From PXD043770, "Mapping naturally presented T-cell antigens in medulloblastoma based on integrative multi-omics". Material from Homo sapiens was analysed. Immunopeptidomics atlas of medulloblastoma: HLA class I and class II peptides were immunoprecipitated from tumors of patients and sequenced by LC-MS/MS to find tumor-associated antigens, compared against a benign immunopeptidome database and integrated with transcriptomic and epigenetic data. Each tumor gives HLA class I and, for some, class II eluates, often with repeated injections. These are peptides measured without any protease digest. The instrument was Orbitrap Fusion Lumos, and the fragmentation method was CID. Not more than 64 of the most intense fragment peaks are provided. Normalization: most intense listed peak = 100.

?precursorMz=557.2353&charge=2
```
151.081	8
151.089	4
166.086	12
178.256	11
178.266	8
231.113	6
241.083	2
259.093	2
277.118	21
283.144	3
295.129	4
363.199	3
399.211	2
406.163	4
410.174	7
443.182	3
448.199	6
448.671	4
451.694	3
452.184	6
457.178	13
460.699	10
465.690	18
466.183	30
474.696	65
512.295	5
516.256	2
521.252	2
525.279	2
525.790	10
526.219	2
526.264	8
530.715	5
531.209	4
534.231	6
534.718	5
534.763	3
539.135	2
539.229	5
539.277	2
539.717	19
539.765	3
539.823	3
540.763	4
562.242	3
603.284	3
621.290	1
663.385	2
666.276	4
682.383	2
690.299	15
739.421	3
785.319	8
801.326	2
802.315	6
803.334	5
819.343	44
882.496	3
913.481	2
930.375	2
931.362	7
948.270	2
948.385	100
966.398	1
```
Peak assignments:
166.086: y1 +F
295.129: y2 +E
666.276: y5 +NQE
803.334: y6 +H
448.199: b3 +YFH
562.242: b4 +N
690.299: b5 +Q
819.343: b6 +E
410.174: b6^2
948.385: b7 +E
474.696: b7^2
277.118: y2-H2O
406.163: y3-H2O
785.319: y6-H2O
801.326: b6-H2O
802.315: b6-NH3
930.375: b7-H2O
931.362: b7-NH3
465.690: b7-H2O^2
466.183: b7-NH3^2
283.144: a2
241.083: internal-EE-H2O
259.093: internal-EE
Possible peptides:
#1 YFHNQEEF	99%
Mods: none; Formula: C52H64N12O16; Share of listed intensity explained: 66%; Bond coverage: 6 of 7; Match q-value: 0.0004; Source protein: HLA class II histocompatibility antigen, DR beta 3 chain (HLA-DRB3, P79483); Observed mass: 1112.456 Da; Residues whose order the peaks leave open: Y1-F2